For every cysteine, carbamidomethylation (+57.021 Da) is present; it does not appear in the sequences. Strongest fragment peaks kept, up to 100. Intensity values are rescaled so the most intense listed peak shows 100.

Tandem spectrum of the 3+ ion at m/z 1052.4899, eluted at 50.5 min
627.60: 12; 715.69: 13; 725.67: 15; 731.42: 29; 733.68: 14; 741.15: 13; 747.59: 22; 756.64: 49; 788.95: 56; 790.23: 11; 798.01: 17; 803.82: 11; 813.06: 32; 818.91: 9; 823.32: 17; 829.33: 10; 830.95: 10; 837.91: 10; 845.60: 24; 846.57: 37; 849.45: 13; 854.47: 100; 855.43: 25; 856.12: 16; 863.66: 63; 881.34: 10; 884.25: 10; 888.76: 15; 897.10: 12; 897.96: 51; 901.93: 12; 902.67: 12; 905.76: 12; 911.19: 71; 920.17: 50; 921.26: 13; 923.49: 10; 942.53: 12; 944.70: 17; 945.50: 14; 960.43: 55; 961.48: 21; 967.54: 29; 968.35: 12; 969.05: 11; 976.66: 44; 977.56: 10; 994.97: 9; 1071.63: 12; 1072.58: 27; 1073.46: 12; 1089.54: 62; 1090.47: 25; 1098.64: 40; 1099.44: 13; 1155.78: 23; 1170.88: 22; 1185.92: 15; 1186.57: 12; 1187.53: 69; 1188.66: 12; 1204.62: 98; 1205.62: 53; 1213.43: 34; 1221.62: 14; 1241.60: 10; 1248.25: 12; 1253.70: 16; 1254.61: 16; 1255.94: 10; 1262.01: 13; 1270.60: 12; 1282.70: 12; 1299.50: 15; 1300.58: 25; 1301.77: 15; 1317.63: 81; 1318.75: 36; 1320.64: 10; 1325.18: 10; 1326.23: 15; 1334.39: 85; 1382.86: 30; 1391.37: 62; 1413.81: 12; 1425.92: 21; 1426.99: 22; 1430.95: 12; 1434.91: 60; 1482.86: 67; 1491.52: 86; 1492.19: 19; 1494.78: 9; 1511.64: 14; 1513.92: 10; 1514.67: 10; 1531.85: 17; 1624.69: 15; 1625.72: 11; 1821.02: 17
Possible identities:
1. MGLQQVHSNEEEEITLLDENDNQNSLR 99%
Monoisotopic mass: 3154.4473 Da
Intensity explained: 57%
Bonds covered: 15 of 26
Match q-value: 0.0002
Species: Saccharomyces cerevisiae
Measured neutral mass: 3154.448 Da
Assignments: b11++ = 627.60, y6+ = 731.42, b13++ = 756.64, b14++ = 813.06, y14++ = 823.32, y7+ = 846.57, b15-H2O++ = 854.47, b15++ = 863.66, b8+ = 881.34, b16-H2O++ = 911.19, b16++ = 920.17, y8-H2O+ = 942.53, y8+ = 960.43, y8+ isotope = 961.48, b17-H2O++ or a9+ = 967.54, b17++ = 976.66, y9+ = 1089.54, y9+ isotope = 1090.47, b19++ = 1098.64, b20++ = 1155.78, y10-H2O+ = 1186.57, y10+ = 1204.62, y10+ isotope = 1205.62, b21++ = 1213.43, b11+ = 1253.70, y11+ = 1317.63, y11+ isotope = 1318.75, b23++ = 1334.39, b24++ = 1391.37, b25++ = 1434.91, b26++ = 1491.52, b13+ = 1511.64, y13+ = 1531.85, b14+ = 1624.69, b14+ isotope = 1625.72

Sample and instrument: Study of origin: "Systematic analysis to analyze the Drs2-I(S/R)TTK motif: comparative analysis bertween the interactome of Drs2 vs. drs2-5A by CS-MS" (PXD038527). Species of origin: Saccharomyces cerevisiae. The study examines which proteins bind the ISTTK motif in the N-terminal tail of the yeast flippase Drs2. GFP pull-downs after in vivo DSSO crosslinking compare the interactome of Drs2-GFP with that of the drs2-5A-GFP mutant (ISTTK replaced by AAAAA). Experimental condition: material: cells; treatment: DSSO crosslinking 2.5 mM; extract: GFP-Trap pull-down. Digestion: trypsin. Acquisition details: instrument LTQ Orbitrap Velos, fragmentation CID. Fragment m/z values are accurate only to about 0.5.